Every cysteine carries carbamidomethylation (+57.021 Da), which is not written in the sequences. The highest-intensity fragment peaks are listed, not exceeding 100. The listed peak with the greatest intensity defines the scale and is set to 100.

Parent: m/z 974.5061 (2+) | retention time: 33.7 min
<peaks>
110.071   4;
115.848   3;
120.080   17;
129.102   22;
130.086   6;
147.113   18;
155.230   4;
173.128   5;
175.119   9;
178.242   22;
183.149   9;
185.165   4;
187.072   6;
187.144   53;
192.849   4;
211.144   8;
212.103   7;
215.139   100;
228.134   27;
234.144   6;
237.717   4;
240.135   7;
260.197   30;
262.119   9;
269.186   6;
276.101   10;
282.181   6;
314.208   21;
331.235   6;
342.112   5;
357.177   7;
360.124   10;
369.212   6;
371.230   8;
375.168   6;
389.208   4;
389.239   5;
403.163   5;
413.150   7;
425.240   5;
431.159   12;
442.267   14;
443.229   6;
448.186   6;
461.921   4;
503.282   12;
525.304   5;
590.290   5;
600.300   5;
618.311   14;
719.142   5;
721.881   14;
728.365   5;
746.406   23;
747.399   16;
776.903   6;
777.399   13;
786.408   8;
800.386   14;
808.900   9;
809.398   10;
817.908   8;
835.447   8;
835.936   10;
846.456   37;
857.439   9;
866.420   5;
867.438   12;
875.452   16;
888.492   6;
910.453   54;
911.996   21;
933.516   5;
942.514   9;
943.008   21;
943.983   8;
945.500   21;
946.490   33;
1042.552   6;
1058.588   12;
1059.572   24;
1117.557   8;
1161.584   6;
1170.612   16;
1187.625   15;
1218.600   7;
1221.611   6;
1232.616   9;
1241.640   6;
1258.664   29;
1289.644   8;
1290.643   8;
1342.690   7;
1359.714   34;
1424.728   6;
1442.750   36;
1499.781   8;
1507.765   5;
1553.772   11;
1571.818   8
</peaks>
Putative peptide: TLVQM(+15.99)TAQLAQ(+0.98)KDNELK [98%]
PTMs: oxidation on M5 and deamidation on Q11 | Molecular formula: C82H142N22O30S | Theoretical neutral mass: 1946.9983 Da | Error: -0.3 ppm | Intensity explained: 56% | Bonds covered: 15 of 16
Fragment assignments:
- y1-H2O, 129.102
- y1-NH3, 130.086
- y1, 147.113
- a2, 187.144
- b2, 215.139
- internal VQ, 228.134
- y2, 260.197
- internal QM(+15.99), 276.101
- b3, 314.208
- internal NEL, 357.177
- y3-H2O, 371.230
- internal VQM(+15.99), 375.168
- y3, 389.239
- b4-NH3, 425.240
- b4, 442.267
- internal QM(+15.99)TA, 448.186
- y4, 503.282
- b5-CH4SO, 525.304
- y5-H2O, 600.300
- y5, 618.311
- y6, 746.406
- y14-H2O++, 808.900
- y14-NH3++, 809.398
- y14++, 817.908
- y15-CH4SO++, 835.447
- y7-H2O, 857.439
- y15++, 867.438
- y7, 875.452
- prec-CH4SO++, 942.514
- prec-CH4SO++ 13C, 943.008
- y8, 946.490
- y9-NH3, 1042.552
- y9, 1059.572
- y10-NH3, 1170.612
- y10, 1187.625
- y11-NH3, 1241.640
- y11, 1258.664
- y12-NH3, 1342.690
- y12, 1359.714
- y13-CH4SO, 1442.750

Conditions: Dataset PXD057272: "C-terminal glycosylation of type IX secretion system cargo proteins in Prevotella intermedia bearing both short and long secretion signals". The sample under study is from Prevotella intermedia ATCC 25611 = DSM 20706. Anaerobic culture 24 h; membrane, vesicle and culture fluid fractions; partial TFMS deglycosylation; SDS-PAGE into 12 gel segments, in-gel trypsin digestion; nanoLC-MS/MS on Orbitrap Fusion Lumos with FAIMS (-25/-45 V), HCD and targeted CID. Recorded for this sample: strain: ATCC 25611; medium: brain-heart infusion and tryptic soy broth with hemin, vitamin K and cysteine; time: 24 h growth. Enzymatic digestion was performed using trypsin. Source instrument: Orbitrap Fusion Lumos.